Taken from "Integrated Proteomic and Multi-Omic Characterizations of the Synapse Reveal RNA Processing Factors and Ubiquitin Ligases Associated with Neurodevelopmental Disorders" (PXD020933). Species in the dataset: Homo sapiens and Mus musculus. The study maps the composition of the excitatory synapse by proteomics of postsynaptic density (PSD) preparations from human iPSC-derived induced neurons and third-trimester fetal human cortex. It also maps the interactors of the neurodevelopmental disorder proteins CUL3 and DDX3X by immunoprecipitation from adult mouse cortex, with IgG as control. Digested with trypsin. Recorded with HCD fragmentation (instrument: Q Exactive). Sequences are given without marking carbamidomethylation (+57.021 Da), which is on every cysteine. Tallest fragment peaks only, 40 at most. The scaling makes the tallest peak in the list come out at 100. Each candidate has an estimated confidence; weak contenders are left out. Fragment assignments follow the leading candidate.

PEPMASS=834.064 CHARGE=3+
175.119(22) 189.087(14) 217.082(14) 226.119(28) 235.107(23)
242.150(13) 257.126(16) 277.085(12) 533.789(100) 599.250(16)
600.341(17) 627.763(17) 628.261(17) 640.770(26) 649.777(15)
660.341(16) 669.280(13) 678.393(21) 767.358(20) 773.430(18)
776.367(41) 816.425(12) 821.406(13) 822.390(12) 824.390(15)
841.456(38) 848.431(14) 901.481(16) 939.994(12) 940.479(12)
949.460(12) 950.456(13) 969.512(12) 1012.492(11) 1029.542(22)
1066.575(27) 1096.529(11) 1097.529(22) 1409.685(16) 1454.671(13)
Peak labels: 767.358 = y6; 1409.685 = y12; 848.431 = y7-H2O; 189.087 = a2; 217.082 = b2; 939.994 = y17 2+
Peptide call: SEM[+15.9949]EEALTAITEELAVSM[+15.9949]KEEK
ID confidence: 0.60
Also possible: none of these (confidence 0.40)